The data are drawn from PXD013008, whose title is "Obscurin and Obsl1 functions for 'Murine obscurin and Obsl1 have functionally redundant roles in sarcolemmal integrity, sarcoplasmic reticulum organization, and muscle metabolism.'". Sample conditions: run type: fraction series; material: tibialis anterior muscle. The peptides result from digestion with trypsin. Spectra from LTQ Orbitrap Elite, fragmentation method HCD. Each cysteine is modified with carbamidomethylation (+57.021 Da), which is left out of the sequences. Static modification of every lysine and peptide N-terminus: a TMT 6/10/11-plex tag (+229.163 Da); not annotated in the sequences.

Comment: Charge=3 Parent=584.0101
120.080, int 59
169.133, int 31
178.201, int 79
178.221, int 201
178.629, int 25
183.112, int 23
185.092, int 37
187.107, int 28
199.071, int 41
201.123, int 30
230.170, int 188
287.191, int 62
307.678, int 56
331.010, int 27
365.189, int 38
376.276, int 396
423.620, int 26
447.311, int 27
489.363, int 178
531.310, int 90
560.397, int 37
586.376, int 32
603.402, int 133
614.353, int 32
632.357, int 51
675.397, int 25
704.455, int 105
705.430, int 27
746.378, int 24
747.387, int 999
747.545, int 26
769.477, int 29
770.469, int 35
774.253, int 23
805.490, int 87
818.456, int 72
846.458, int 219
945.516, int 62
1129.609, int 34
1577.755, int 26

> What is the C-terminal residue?
Lysine, written K.

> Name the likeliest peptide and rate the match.
GPFTDVVTTNLK
P(correct): 0.99

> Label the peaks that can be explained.
m/z 376.276: y(1)
m/z 489.363: y(2)
m/z 603.402: y(3)
m/z 704.455: y(4)
m/z 805.490: y(5)
m/z 287.191: b(1)
m/z 531.310: b(3)
m/z 632.357: b(4)
m/z 747.387: b(5)
m/z 846.458: b(6)
m/z 945.516: b(7)
m/z 586.376: y(3)-NH3
m/z 614.353: b(4)-H2O
m/z 1129.609: b(9)-H2O
m/z 818.456: a(6)
m/z 183.112: internal-VT-H2O
m/z 201.123: internal-VT
m/z 120.080: Imm-F
m/z 230.170: tag ion

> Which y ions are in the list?
y1, y2, y3, y4 and y5.

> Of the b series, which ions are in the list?
b1, b3, b4, b5, b6 and b7.

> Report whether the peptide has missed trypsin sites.
None were missed.

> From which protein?
Vesicle-associated membrane protein-associated protein A (Vapa, Q9WV55), residues 27 to 38 (shared; other genes: 1).